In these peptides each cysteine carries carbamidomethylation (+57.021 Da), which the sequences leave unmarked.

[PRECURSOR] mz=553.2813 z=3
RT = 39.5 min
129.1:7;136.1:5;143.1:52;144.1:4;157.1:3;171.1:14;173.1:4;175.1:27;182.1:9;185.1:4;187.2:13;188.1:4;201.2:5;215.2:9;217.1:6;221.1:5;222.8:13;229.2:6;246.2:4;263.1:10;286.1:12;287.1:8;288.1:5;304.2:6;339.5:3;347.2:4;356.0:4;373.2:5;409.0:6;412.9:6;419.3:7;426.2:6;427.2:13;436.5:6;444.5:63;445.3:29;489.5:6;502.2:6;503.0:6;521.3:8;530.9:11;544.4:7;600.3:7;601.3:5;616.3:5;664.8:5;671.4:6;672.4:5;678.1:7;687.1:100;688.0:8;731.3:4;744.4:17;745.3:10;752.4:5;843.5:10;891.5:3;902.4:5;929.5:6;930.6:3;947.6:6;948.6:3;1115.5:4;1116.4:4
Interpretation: GIDPTRAPSYGVPGDR, probability 99%
Elemental formula: C71H112N22O24; Theoretical neutral mass: 1656.8220 Da; Error: +0.1 ppm; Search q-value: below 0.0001; Source protein: Fimbrial assembly protein FimA (MSMEG_1680, A0QT18)
Interpreted peaks: Y immonium = 136.1, a2 = 143.1, y1-H2O = 157.1, b2 = 171.1, y1 = 175.1, y4++ = 222.8, b3 = 286.1, y3 = 347.2, y4-NH3 = 427.2, y6 = 600.3, y13++ = 687.1, y14++ = 744.4, y9 = 947.6, y9 iso1 = 948.6, b11 = 1115.5, b11 iso1 = 1116.4

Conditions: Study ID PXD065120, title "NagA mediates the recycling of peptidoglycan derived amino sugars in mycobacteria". In terms of species, the sample is from Mycolicibacterium smegmatis. Sample conditions: material: whole cells; medium: Middlebrook 7H9; time: mid-exponential phase (OD600 0.8); genotype: wild type. Proteolytic enzyme: trypsin. The mass spectrometer was Orbitrap Fusion. Fragment m/z values are accurate only to about 0.5.